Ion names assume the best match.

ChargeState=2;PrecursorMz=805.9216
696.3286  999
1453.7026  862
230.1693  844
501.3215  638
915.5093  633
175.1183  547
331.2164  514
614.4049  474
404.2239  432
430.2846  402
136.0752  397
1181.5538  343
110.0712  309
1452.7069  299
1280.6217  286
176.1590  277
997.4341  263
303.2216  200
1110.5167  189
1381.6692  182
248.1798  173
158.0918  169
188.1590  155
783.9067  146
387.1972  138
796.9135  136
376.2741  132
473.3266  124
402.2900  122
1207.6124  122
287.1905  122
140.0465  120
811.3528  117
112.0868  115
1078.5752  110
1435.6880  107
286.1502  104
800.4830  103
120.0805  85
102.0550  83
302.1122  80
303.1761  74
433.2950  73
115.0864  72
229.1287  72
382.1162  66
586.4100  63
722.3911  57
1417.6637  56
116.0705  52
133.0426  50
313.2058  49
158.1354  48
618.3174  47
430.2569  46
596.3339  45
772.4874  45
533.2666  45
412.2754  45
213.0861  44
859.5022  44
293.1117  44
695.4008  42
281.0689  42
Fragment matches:
175.12: y1+ +R
303.18: y3+ +GA
404.22: y4+ +T
533.27: y5+ +E
696.33: y6+ +Y
811.35: y7+ +D
997.43: y8+ +W
1110.52: y9+ +L
1181.55: y10+ +A
1280.62: y11+ +V
331.22: b1+ +(tmt)-T
430.28: b2+ +V
501.32: b3+ +A
614.40: b4+ +L
800.48: b5+ +W
915.51: b6+ +D
1078.58: b7+ +Y
1207.61: b8+ +E
158.09: y1-NH3+
229.13: y2-NH3+
286.15: y3-NH3+
387.20: y4-NH3+
412.28: b2-H2O+
303.22: a1+
402.29: a2+
473.33: a3+
586.41: a4+
772.49: a5+
796.91: p-H2O++
293.11: internal-YE
302.11: internal-WD
102.06: imm. E
112.09: imm. R-NH3
136.08: imm. Y
230.17: tag ion
Interpretation: (tmt)-TVALWDYETGAR
How sure: 0.99
Modifications: a TMT 6/10/11-plex tag on the N-terminus
Precursor mass error: -1.0 ppm
Explained intensity: 70%
Cleavages seen: 10 of 11
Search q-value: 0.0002
Organism: Nematostella vectensis
Neutral mass: 1609.829 Da

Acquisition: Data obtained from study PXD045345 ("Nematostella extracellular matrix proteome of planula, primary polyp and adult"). The specimen is from Nematostella vectensis. Protease used: trypsin. Mass spectrometer: Q Exactive.